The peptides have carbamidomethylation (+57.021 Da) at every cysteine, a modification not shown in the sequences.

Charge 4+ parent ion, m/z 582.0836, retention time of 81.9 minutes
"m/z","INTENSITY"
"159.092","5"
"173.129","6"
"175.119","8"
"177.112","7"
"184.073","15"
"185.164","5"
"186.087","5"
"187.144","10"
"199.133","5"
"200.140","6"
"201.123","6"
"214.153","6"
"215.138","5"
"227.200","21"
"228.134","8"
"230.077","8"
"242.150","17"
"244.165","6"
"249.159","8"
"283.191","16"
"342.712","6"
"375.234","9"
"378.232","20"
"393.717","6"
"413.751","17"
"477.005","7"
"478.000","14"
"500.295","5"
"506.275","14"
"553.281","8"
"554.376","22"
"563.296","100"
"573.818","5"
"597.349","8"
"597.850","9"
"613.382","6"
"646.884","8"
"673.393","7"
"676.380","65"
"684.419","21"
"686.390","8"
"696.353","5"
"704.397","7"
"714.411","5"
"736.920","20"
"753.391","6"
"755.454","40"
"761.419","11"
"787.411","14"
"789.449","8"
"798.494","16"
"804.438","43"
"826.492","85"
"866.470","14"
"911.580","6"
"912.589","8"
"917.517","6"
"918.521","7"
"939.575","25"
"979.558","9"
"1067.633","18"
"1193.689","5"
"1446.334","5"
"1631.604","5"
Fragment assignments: 866.470 = y8 | 761.419 = y14++ | 597.850 = y11++ iso1 | 979.558 = y9 | 597.349 = y11++ | 249.159 = a2 | 646.884 = y12++ | 704.397 = y13++ | 673.393 = b6-H2O | 918.521 = b8 | 1193.689 = y11
Likeliest peptide: YLLTTVINDVTLLTGKMSSKK
Confidence: fairly high, 90%
Mods: none
Elemental formula: C104H181N25O32S
Bonds covered: 6 of 20
Measured neutral mass: 2324.305 Da
Order taken from the database: Y1-I7, T11-L12, T14-K21
Probable co-eluting peptide: RPFVIAAALQLGMSLR/3 at m/z 581.67, with 175.119 = y1 | 375.234 = y3 | 500.295 = b4 | 506.275 = y4 | 563.296 = y5 | 613.382 = b5 | 676.380 = y6 | 684.419 = b6 | 755.454 = b7 | 804.438 = y7 | 826.492 = b8 | 917.517 = y8 | 939.575 = b9 | 1067.633 = b10

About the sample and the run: The sample material stems from Drosophila melanogaster. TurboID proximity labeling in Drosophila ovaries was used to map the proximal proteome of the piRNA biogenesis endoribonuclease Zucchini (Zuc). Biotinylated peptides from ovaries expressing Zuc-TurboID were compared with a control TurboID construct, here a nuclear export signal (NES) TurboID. Sample details: material: ovary; genotype: transgenic Zucchini-TurboID; treatment: bait: Zucchini-TurboID; extract: streptavidin-enriched biotinylated peptides. Proteins were cut into peptides with trypsin. Spectra were acquired by HCD fragmentation; the instrument was Orbitrap Eclipse.